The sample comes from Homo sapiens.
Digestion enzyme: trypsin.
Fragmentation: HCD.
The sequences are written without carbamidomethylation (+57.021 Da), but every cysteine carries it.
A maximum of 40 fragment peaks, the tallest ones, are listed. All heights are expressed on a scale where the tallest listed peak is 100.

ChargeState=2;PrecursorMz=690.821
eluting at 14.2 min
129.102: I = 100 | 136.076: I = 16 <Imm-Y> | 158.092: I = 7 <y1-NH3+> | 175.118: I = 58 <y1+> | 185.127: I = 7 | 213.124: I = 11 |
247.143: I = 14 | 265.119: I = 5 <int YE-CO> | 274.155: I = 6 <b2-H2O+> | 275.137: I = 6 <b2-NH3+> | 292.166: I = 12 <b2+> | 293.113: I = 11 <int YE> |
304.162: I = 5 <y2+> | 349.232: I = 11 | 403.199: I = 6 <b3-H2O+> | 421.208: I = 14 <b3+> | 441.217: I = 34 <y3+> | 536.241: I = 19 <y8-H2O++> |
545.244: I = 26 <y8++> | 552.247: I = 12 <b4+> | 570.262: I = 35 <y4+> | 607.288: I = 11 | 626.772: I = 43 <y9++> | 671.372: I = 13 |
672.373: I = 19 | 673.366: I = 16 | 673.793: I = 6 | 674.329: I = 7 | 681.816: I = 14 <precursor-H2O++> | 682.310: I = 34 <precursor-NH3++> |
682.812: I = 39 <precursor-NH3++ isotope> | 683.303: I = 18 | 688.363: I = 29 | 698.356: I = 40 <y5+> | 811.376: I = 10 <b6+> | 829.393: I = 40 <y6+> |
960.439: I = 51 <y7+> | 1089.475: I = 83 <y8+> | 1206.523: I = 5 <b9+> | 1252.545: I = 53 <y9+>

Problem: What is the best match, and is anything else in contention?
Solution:
1) KYEMMKEHER | high

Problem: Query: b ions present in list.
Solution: b2, b3, b4, b6 and b9.